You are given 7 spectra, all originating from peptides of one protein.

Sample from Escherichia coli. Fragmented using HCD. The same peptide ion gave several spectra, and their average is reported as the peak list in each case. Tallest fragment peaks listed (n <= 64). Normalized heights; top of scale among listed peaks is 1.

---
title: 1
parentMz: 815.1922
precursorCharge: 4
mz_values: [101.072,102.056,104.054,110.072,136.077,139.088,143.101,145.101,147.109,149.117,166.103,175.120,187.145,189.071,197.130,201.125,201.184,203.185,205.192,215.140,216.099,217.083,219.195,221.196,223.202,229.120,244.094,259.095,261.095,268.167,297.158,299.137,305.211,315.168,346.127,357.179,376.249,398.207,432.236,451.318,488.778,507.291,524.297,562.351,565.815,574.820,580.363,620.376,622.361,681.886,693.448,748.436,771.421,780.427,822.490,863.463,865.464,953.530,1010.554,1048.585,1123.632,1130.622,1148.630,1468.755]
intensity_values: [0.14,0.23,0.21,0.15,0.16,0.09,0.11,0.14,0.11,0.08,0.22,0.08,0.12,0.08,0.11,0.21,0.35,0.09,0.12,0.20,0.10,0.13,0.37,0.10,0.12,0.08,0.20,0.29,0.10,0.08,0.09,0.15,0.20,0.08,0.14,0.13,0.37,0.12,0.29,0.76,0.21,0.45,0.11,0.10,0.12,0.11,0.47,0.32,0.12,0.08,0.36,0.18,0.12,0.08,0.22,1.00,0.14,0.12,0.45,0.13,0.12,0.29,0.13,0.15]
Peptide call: [iTRAQ8plex]-AMLQDIATLTGGTVISEEIGMELEK[iTRAQ8plex] (0.99)
Fragment annotation:
ion	m/z
y1 +K[iTRAQ8plex]	451.318
y2 +E	580.363
y3 +L	693.448
y4 +E	822.490
y5 +M	953.530
y6 +G	1010.554
y7 +I	1123.632
y10 +SEE	1468.755
b1 +[iTRAQ8plex]-A	376.249
b2 +M	507.291
b3 +L	620.376
b4 +Q	748.436
b5 +D	863.463
b8 +IAT	1148.630
y2-H2O	562.351
b8-H2O	1130.622
internal-TL-CO	187.145
internal-GM	189.071
internal-TL-H2O	197.130
internal-TV	201.125
internal-TL	215.140
internal-TGG	216.099
internal-SE	217.083
internal-DI	229.120
internal-QD	244.094
internal-EE	259.095
internal-ME	261.095
internal-GGTV	315.168
internal-SEE	346.127
internal-LQD	357.179
imm Q	101.072
imm E	102.056
imm M	104.054
intact tag	305.211

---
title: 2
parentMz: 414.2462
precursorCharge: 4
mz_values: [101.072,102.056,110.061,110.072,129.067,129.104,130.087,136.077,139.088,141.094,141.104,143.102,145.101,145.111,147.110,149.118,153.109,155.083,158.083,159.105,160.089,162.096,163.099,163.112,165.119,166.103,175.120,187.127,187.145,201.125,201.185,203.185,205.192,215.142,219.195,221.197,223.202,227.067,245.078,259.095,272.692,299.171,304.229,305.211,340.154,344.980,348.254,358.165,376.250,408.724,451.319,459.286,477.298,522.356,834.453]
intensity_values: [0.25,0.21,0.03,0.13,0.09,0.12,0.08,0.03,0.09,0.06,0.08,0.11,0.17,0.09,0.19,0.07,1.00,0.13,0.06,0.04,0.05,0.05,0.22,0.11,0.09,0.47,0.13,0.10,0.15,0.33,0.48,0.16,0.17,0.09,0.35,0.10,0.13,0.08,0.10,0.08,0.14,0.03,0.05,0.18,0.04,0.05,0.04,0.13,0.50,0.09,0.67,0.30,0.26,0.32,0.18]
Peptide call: [iTRAQ8plex]-ATLEDLGQAK[iTRAQ8plex] (0.99)
Fragment annotation:
ion	m/z
y1 +K[iTRAQ8plex]	451.319
y2 +A	522.356
b1 +[iTRAQ8plex]-A	376.250
b2 +T	477.298
b5 +LED	834.453
b2-H2O	459.286
a1	348.254
internal-LGQ	299.171
internal-LED-H2O	340.154
internal-LED	358.165
imm Q	101.072
imm E	102.056
intact tag	305.211

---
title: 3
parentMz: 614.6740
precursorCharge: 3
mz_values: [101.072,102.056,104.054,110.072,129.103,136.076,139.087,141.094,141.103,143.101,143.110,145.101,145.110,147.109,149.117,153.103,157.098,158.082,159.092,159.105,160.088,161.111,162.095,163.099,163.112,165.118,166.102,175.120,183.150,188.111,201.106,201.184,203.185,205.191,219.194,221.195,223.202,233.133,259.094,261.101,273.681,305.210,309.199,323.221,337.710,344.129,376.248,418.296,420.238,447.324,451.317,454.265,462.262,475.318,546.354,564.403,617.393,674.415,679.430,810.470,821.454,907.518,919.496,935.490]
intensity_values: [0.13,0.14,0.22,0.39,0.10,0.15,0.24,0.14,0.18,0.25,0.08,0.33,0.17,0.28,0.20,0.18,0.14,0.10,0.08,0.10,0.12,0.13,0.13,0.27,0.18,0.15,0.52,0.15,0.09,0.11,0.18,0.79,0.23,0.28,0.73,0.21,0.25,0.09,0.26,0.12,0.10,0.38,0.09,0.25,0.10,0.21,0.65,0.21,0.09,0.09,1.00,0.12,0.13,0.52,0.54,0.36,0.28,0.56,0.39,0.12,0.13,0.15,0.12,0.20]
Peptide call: [iTRAQ8plex]-AVAAGM[Oxidation]NPMDLK[iTRAQ8plex] (0.99)
Fragment annotation:
ion	m/z
y1 +K[iTRAQ8plex]	451.317
y2 +L	564.403
y3 +D	679.430
y4 +M	810.470
y5 +P	907.518
y5++	454.265
b1 +[iTRAQ8plex]-A	376.248
b2 +V	475.318
b3 +A	546.354
b4 +A	617.393
b5 +G	674.415
b6 +M[Oxidation]	821.454
b7 +N	935.490
a2	447.324
internal-PMD	344.129
imm M	104.054
intact tag	305.210

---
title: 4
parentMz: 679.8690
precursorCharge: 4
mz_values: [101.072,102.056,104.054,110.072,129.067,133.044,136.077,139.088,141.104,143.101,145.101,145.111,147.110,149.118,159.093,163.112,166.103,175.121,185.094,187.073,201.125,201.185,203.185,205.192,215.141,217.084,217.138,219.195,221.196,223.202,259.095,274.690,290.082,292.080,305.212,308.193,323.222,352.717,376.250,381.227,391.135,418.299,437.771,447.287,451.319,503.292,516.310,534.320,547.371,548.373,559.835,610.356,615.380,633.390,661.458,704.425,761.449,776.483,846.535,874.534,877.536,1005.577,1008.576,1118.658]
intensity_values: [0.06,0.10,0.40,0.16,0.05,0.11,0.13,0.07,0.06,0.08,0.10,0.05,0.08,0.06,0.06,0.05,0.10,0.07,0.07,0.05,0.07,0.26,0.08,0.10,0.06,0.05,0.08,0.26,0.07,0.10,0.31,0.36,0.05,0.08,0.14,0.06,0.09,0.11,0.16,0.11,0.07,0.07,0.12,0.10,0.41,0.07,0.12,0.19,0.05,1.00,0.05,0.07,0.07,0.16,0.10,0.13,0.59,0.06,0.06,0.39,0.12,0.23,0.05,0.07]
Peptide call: [iTRAQ8plex]-AASVAGLMITTEC[Carbamidomethyl]MVTDLPK[iTRAQ8plex] (0.99)
Fragment annotation:
ion	m/z
y1 +K[iTRAQ8plex]	451.319
y2 +P	548.373
y2++	274.690
y3 +L	661.458
y4 +D	776.483
y5 +T	877.536
b1 +[iTRAQ8plex]-A	376.250
b2 +A	447.287
b3 +S	534.320
b4 +V	633.390
b5 +A	704.425
b6 +G	761.449
b7 +L	874.534
b8 +M	1005.577
b9 +I	1118.658
b3-H2O	516.310
b4-H2O	615.380
a7	846.535
internal-AG-CO	101.072
internal-AG	129.067
internal-VT	201.125
internal-IT	215.141
internal-TD	217.084
internal-EC[Carbamidomethyl]	290.082
internal-C[Carbamidomethyl]M	292.080
internal-TEC[Carbamidomethyl]	391.135
imm E	102.056
imm M	104.054
imm C(cam)	133.044
intact tag	305.212

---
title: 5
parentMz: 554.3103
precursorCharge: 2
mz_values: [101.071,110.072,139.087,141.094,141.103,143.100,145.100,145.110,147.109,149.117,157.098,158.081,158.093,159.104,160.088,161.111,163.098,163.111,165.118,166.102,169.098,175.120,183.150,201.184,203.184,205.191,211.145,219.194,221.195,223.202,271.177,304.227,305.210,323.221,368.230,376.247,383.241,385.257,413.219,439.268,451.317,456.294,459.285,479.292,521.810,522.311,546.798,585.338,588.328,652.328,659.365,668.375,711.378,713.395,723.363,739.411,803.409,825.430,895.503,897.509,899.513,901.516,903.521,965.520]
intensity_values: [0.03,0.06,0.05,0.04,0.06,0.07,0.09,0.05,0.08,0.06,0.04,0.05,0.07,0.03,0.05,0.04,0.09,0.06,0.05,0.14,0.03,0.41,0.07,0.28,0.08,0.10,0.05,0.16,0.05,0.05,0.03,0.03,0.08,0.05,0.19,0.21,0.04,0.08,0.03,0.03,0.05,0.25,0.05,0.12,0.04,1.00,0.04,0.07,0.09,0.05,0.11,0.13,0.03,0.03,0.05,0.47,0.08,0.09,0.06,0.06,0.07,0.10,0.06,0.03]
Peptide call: [iTRAQ8plex]-AM[Oxidation]EAPLR (0.99)
Fragment annotation:
ion	m/z
y1 +R	175.120
y3 +PL	385.257
y4 +A	456.294
y5 +E	585.338
b1 +[iTRAQ8plex]-A	376.247
b3 +M[Oxidation]E	652.328
b4 +A	723.363
y1-NH3	158.093
y2-NH3	271.177
y3-NH3	368.230
y4-NH3	439.268
y6-CH4SO	668.375
b2-CH4SO	459.285
b3-CH4SO	588.328
b4-CH4SO	659.365
p-CH4SO++	522.311
intact tag	305.210

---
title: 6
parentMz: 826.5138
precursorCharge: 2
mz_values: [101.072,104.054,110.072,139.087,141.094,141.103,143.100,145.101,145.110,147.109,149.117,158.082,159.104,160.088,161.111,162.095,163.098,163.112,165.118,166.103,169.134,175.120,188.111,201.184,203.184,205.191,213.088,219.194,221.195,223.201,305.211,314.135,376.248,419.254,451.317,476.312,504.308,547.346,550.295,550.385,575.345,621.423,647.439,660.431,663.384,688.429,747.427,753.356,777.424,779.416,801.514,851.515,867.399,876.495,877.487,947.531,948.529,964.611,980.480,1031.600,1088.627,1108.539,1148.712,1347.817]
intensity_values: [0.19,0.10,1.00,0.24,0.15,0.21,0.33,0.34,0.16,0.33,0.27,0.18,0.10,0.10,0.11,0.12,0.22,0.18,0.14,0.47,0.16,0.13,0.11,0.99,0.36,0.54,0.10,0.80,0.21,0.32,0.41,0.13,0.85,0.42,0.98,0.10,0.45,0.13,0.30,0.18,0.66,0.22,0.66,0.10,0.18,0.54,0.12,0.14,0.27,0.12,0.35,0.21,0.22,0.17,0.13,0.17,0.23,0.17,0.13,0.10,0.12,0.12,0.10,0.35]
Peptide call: [iTRAQ8plex]-AQAIITEGLK[iTRAQ8plex] (0.99)
Fragment annotation:
ion	m/z
y1 +K[iTRAQ8plex]	451.317
y3 +GL	621.423
y5 +TE	851.515
y8 +AII	1148.712
b1 +[iTRAQ8plex]-A	376.248
b2 +Q	504.308
b3 +A	575.345
b4 +I	688.429
b5 +I	801.514
b7 +TE	1031.600
b8 +G	1088.627
a2	476.312
a3	547.346
a4	660.431
imm Q	101.072
intact tag	305.211

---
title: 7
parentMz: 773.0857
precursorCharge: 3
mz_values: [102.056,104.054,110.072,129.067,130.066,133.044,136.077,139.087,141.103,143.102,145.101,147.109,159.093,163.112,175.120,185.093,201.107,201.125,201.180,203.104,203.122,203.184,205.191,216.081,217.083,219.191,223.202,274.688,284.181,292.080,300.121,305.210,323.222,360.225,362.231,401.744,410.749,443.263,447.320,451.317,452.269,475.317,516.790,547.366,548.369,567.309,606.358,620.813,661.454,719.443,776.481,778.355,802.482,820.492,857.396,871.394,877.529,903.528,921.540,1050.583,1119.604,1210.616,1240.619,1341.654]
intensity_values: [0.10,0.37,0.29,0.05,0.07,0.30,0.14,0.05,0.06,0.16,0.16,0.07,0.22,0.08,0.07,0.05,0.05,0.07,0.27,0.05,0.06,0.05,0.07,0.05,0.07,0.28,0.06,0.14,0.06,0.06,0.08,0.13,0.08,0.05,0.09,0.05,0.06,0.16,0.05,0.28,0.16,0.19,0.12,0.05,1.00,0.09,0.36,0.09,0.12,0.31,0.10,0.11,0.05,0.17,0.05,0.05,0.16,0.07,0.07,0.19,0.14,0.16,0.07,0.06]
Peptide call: [iTRAQ8plex]-GLMITTEC[Carbamidomethyl]MVTDLPK[iTRAQ8plex] (0.99)
Fragment annotation:
ion	m/z
y1 +K[iTRAQ8plex]	451.317
y2 +P	548.369
y2++	274.688
y3 +L	661.454
y4 +D	776.481
y5 +T	877.529
b1 +[iTRAQ8plex]-G	362.231
b2 +L	475.317
b3 +M	606.358
b4 +I	719.443
b5 +T	820.492
b6 +T	921.540
b7 +E	1050.583
b8 +C[Carbamidomethyl]	1210.616
b9 +M	1341.654
b5-H2O	802.482
b6-H2O	903.528
a2	447.320
internal-TT-H2O	185.093
internal-VT	201.125
internal-TT	203.104
internal-TD	217.083
internal-C[Carbamidomethyl]M	292.080
imm E	102.056
imm M	104.054
imm C(cam)	133.044
intact tag	305.210

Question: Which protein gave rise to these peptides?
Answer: Chaperonin GroEL (groEL, P0A6F5).

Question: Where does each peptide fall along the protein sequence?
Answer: AQAIITEGLK (96-105), AVAAGMNPMDLK (106-117), AMLQDIATLTGGTVISEEIGMELEK (287-311), ATLEDLGQAK (312-321), AMEAPLR (446-452), AASVAGLMITTECMVTDLPK (507-526), GLMITTECMVTDLPK (512-526).

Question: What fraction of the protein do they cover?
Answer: 84 of the 548 residues, or 15%.